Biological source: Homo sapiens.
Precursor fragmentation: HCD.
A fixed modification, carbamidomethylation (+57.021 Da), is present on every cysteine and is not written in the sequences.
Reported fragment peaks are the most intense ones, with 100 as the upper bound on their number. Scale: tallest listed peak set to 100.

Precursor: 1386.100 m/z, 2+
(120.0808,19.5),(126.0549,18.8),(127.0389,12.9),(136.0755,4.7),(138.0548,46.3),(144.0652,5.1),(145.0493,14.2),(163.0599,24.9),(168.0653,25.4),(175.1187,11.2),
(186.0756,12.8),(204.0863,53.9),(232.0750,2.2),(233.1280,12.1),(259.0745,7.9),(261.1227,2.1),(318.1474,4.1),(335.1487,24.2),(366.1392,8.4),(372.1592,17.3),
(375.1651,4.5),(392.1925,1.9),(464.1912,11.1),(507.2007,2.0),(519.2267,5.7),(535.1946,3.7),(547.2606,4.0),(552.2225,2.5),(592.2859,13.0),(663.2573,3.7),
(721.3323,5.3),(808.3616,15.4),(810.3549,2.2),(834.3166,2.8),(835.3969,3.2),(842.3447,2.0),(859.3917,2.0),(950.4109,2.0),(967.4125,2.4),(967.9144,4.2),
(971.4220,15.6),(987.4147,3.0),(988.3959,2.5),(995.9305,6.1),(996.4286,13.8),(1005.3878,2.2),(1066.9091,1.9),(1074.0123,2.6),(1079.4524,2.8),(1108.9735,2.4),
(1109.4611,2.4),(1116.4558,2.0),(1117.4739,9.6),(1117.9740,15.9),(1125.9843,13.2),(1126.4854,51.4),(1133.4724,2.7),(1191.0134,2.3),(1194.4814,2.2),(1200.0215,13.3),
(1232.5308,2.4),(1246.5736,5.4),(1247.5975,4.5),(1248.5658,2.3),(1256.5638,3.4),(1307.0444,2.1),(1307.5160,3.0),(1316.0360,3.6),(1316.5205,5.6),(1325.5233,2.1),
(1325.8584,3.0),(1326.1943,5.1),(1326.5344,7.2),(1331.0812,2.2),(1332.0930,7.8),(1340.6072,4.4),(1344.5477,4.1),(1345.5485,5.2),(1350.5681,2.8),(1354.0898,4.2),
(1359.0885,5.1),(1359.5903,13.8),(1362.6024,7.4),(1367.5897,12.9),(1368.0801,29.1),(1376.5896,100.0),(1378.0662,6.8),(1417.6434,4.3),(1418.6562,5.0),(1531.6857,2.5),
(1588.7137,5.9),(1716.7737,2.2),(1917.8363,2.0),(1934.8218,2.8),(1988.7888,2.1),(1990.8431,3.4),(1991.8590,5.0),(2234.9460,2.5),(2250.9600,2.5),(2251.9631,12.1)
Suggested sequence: CVLFPYGGCQ[+0.9840]GNGNKFYSEKECR 0.85; alternatively CVLFPYGGCQGN[+0.9840]GNKFYSEKECR 0.10
The peaks do not settle the modification site.
PTMs: deamidation on Q10
Calculated monoisotopic mass: 2770.1938 Da
Backbone bonds with an ion: 17 of 22
Organism: Homo sapiens
Order taken from the database: C1-V2, P5-Y6, G8-C9, G13-N14, K15-F16
Peak annotations for the first candidate: y19 2+ at 1126.4854; y2 at 335.1487; imm. F at 120.0808; y19-NH3 2+ at 1117.9740; y7 at 971.4220; y6 at 808.3616; y17 2+ at 996.4286; y20 2+ at 1200.0215; y4 at 592.2859; y19 at 2251.9631; y1 at 175.1187; y3 at 464.1912; y19-H2O 2+ at 1117.4739; y13 at 1588.7137; y9 at 1246.5736; y5 at 721.3323; y17 at 1991.8590; y11 isotope at 1418.6562; imm. Y at 136.0755; internal PYGG at 375.1651; y11 at 1417.6434; y16 2+ at 967.9144; internal PYG at 318.1474; internal PYGGC at 535.1946; y21 2+ at 1256.5638; y17-H2O 2+ at 987.4147; y16 at 1934.8218; y19-NH3 at 2234.9460; y12 at 1531.6857; y20-H2O 2+ at 1191.0134; y14 2+ at 859.3917